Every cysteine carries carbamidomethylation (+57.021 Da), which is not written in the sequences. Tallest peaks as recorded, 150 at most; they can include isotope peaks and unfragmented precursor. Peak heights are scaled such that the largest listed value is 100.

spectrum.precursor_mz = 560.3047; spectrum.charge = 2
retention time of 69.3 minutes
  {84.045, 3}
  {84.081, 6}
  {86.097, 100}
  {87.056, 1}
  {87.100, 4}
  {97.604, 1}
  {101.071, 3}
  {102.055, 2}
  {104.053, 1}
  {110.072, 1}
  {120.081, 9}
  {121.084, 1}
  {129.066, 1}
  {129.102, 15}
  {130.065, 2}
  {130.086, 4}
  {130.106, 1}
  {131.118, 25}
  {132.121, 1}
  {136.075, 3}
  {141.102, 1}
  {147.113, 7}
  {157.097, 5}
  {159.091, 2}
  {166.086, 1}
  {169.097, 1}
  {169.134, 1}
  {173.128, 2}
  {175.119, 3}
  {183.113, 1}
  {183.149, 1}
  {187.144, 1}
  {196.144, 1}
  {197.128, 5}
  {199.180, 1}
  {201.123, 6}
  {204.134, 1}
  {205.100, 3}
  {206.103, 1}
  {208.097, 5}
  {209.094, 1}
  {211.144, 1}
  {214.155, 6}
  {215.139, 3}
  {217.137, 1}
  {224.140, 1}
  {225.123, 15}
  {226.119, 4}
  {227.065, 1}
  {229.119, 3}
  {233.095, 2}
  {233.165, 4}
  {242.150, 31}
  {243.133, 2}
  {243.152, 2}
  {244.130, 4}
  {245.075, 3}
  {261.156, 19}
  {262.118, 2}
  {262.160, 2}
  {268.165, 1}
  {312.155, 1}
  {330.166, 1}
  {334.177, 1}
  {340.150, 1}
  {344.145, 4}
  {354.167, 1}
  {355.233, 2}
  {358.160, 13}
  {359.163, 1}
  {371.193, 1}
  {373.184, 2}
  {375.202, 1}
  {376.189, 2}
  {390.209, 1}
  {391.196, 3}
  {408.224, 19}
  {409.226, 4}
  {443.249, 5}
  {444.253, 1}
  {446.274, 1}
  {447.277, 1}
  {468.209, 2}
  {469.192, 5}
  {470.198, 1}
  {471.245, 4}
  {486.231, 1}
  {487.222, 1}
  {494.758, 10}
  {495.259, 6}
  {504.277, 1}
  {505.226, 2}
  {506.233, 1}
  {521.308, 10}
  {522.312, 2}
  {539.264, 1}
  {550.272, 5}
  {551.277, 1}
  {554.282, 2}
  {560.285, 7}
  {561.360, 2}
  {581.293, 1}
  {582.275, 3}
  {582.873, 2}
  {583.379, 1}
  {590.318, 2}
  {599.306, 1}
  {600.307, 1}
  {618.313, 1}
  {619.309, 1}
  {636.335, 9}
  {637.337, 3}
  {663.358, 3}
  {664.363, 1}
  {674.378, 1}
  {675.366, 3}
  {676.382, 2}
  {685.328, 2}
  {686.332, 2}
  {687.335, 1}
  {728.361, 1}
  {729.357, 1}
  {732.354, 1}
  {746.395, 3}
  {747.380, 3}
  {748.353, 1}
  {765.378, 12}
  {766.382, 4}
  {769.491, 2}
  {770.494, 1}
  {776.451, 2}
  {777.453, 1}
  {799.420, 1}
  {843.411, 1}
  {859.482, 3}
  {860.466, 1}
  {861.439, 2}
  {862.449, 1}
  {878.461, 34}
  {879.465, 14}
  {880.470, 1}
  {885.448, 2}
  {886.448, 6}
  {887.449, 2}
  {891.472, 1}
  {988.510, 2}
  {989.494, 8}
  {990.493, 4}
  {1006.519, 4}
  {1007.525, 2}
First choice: IQLEDIFNK (very strong)
Precursor error: -2.1 ppm
Share of listed intensity explained: 71%
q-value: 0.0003
Protein match: UPF0237 protein PBR_1954 (PBR_1954, D8DWC4)
Residues: 78-86
Taxon: Segatella baroniae
Measured neutral mass: 1118.595 Da
Order not shown by the fragments: none
Assignments: 84.045 Imm-E-18 | 84.081 Imm-K-17 | 86.097 Imm-L/I | 87.056 Imm-N | 87.100 Imm-L/I+i | 101.071 Imm-Q | 102.055 Imm-E | 120.081 Imm-F | 121.084 Imm-F+i | 129.102 y1-18 | 130.086 y1-17 | 130.106 y1-18+i | 147.113 y1 | 201.123 internal-DI-28 | 214.155 a2 | 215.139 internal-LE-28 | 224.140 b2-18 | 225.123 b2-17 | 227.065 internal-ED-18 | 229.119 internal-DI | 242.150 b2 | 243.133 internal-LE | 243.152 b2+i | 244.130 y2-17 | 245.075 internal-ED | 261.156 y2 | 262.118 internal-FN | 262.160 y2+i | 340.150 internal-LED-18 | 355.233 b3 | 358.160 internal-LED | 359.163 internal-LED+i | 371.193 internal-QLE | 375.202 internal-IFN | 376.189 internal-DIF | 391.196 y3-17 | 408.224 y3 | 409.226 y3+i | 471.245 internal-LEDI | 494.758 y8-18^2 | 495.259 y8-18^2+i | 504.277 y4-17 | 505.226 internal-EDIF | 506.233 internal-EDIF+i | 521.308 y4 | 522.312 y4+i | 581.293 b5-18 | 582.275 b5-17 | 599.306 b5 | 600.307 b5+i | 619.309 y5-17 | 636.335 y5 | 637.337 y5+i | 748.353 y6-17 | 765.378 y6 | 766.382 y6+i | 861.439 y7-17 | 862.449 y7-17+i | 878.461 y7 | 879.465 y7+i | 880.470 y7+2i | 988.510 y8-18 | 989.494 y8-17 | 990.493 y8-17+i | 1006.519 y8 | 1007.525 y8+i

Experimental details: The sample originates from Segatella baroniae B14. Recorded for this sample: strain: B14; material: cells; medium: M2-B. The digestion used trypsin. Instrument used: Q Exactive HF. Fragmentation used: HCD.